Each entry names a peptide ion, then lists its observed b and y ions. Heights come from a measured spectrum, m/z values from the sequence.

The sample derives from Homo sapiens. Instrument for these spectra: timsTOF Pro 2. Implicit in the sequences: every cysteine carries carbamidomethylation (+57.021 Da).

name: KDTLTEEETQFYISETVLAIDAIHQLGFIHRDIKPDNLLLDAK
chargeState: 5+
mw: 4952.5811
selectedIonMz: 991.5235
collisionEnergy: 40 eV
peak_mz: [499.779, 524.246, 588.275, 661.809, 688.351, 743.341, 786.472, 799.883, 817.394, 907.920, 946.436, 958.444, 1047.484, 1064.520, 1172.150, 1175.543, 1322.611, 1485.674, 1598.758]
int: [87, 55, 70, 64, 30, 100, 51, 47, 45, 32, 90, 60, 20, 24, 47, 40, 12, 49, 32]
annotation: ["y9^2+", "b9^2+", "b10^2+", "b11^2+", "b6", "b12^2+", "y7", "b13^2+", "b7", "b15^2+", "b8", "b16^2+", "b9", "b18^2+", "y20^2+", "b10", "b11", "b12", "b13"]

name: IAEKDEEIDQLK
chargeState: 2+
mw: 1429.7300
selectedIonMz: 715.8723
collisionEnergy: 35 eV
peak_mz: [260.197, 314.171, 388.255, 503.282, 557.293, 616.366, 686.336, 745.409, 815.378, 874.452, 928.462, 989.479, 1043.489, 1117.573, 1171.548, 1246.616, 1284.632]
int: [58, 74, 64, 70, 66, 75, 93, 52, 65, 100, 70, 100, 72, 58, 57, 21, 50]
annotation: ["y2", "b3", "y3", "y4", "b5", "y5", "b6", "y6", "b7", "y7", "b8", "y8", "b9", "y9", "b10", "y10", "b11"]

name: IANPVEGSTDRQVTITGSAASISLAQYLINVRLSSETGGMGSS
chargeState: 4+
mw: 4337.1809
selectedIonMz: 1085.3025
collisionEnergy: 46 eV
peak_mz: [250.103, 299.171, 438.165, 495.187, 495.293, 596.234, 624.335, 725.277, 734.873, 812.309, 899.341, 913.966, 949.484, 1012.425, 1085.061, 1085.544, 1128.577, 1168.526, 1185.119, 1220.638, 1221.121, 1267.595, 1268.623, 1284.667, 1381.638, 1422.740, 1494.722, 1607.806]
int: [39, 68, 75, 59, 71, 29, 29, 51, 73, 27, 69, 15, 49, 27, 61, 78, 57, 32, 70, 43, 100, 54, 29, 56, 29, 62, 20, 34]
annotation: ["y3", "b3", "y5", "y6", "b5", "y7", "b6", "y8", "b14^2+", "y9", "y10", "b18^2+", "b19^2+", "y11", "b22^2+", "y21^2+", "b23^2+", "y12", "b24^2+", "b25^2+", "y24^2+", "y13", "b12", "b26^2+", "y14", "b28^2+", "y15", "y16"]

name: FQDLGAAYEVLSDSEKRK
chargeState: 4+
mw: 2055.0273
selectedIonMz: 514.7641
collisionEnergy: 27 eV
peak_mz: [303.214, 391.161, 425.225, 561.267, 595.822, 632.304, 647.383, 677.354, 703.341, 712.873, 762.410, 849.442, 962.527, 995.447]
int: [55, 35, 62, 29, 56, 76, 67, 61, 37, 100, 69, 39, 41, 39]
annotation: ["y2", "b3", "y7^2+", "b5", "y10^2+", "b6", "y5", "y11^2+", "b7", "y12^2+", "y6", "y7", "y8", "b9"]

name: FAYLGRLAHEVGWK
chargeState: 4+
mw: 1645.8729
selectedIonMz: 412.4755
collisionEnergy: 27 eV
peak_mz: [219.113, 333.192, 378.195, 382.176, 390.214, 489.282, 576.817, 618.325, 633.359, 708.383, 714.891, 750.410, 755.383, 826.421, 892.504, 939.505, 1428.775]
int: [12, 51, 59, 42, 84, 30, 100, 39, 71, 63, 71, 20, 30, 54, 28, 32, 4]
annotation: ["b2", "y2", "y6^2+", "b3", "y3", "y4", "y10^2+", "y5", "y11^2+", "b6", "y12^2+", "y13^2+", "y6", "y7", "b8", "y8", "y12"]

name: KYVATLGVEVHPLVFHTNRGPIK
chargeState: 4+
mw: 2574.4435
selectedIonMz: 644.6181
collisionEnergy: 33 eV
peak_mz: [292.166, 357.250, 367.216, 391.234, 393.235, 414.271, 416.750, 461.764, 462.271, 481.271, 530.805, 535.299, 563.319, 570.372, 584.833, 599.335, 641.375, 647.861, 676.403, 684.415, 689.901, 733.424, 753.938, 758.431, 785.463, 807.965, 827.472, 832.493, 872.486, 896.001, 922.021, 922.522, 946.525, 950.531, 961.535, 1007.073, 1057.597, 1060.604, 1069.590, 1093.116, 1168.659, 1197.663, 1378.795, 1515.854]
int: [22, 25, 27, 11, 36, 15, 31, 16, 27, 19, 27, 20, 26, 16, 22, 47, 31, 13, 30, 22, 100, 28, 22, 35, 16, 41, 19, 15, 30, 22, 5, 35, 2, 26, 27, 29, 18, 33, 16, 21, 16, 19, 6, 16]
annotation: ["b2", "y3", "b7^2+", "b3", "y7^2+", "y4", "b8^2+", "y8^2+", "b4", "b9^2+", "b10^2+", "y9^2+", "b5", "y5", "y10^2+", "b11^2+", "y11^2+", "b12^2+", "b6", "y6", "y12^2+", "b7", "b14^2+", "y13^2+", "y7", "y14^2+", "b15^2+", "b8", "y15^2+", "b16^2+", "y16^2+", "y8", "b17^2+", "y17^2+", "b9", "y18^2+", "y19^2+", "b10", "y9", "y20^2+", "y10", "b11", "y12", "y13"]

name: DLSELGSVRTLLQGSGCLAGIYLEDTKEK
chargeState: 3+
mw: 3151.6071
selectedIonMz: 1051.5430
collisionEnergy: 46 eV
peak_mz: [404.250, 445.193, 513.261, 529.777, 558.277, 620.325, 642.862, 702.330, 706.891, 749.368, 798.901, 801.399, 862.452, 887.444, 934.957, 943.986, 991.499, 1008.015, 1025.515, 1064.557, 1098.564, 1171.632, 1195.620, 1266.658, 1269.665, 1284.716, 1298.176, 1354.718, 1412.774, 1462.755, 1469.796, 1539.772, 1556.828]
int: [100, 57, 51, 66, 59, 49, 88, 32, 64, 51, 42, 53, 71, 88, 71, 53, 80, 78, 30, 22, 70, 39, 17, 53, 89, 20, 77, 45, 45, 49, 39, 9, 71]
annotation: ["y3", "b4", "y8^2+", "b10^2+", "b5", "y5", "b12^2+", "b7", "b13^2+", "y6", "y14^2+", "b8", "y7", "b17^2+", "y17^2+", "b18^2+", "y18^2+", "b20^2+", "y8", "b21^2+", "y20^2+", "b11", "y10", "y11", "y23^2+", "b12", "y24^2+", "y25^2+", "b13", "y27^2+", "b14", "y13", "b15"]